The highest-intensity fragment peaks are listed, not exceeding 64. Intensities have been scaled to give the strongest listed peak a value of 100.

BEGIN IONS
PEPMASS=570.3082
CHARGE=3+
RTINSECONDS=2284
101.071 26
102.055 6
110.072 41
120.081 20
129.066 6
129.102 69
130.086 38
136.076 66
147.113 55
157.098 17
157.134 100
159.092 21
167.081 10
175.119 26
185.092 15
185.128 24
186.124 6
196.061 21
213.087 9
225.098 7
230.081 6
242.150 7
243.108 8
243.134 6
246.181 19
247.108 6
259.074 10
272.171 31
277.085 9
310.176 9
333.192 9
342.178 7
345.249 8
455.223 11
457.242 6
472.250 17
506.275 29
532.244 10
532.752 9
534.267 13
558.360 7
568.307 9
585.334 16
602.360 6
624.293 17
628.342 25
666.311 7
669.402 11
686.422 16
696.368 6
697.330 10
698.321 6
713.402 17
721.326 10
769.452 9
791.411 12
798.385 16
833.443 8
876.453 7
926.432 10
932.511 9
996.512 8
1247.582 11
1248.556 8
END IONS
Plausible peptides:
1) KTNQLQYM(ox)QNVVVK [99%]
Mods: oxidation on M8 | Molecular formula: C74H125N21O23S | Precursor error: +2.9 ppm | Intensity explained: 44% | Bond coverage: 9 of 13 | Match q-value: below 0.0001 | Measured neutral mass: 1707.903 Da | Residues whose order the peaks leave open: K1-Q4, N10-V11
What each peak is:
ion	m/z
Imm-Q	101.071
y1-H2O	129.102
y1-NH3	130.086
Imm-Y	136.076
y1	147.113
y2	246.181
internal QNV	342.178
y3	345.249
b4-NH3	455.223
internal TNQL	457.242
b4	472.250
y5	558.360
b5-NH3	568.307
b5	585.334
b10-H2O++	624.293
y6-NH3	669.402
y6	686.422
b6-NH3	696.368
b6	713.402
y7-CH4SO	769.452
y7	833.443
b7	876.453
y8	996.512
b10-H2O	1247.582
b10-NH3	1248.556

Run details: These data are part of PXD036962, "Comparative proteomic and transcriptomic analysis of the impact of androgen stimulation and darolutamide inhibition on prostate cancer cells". The sample analysed here came from Homo sapiens. Recorded for this sample: strain: VCaP; material: prostate cancer cell line. The protein sample was treated with trypsin for digestion. Fragmentation was carried out by HCD, with Q Exactive Plus as the instrument.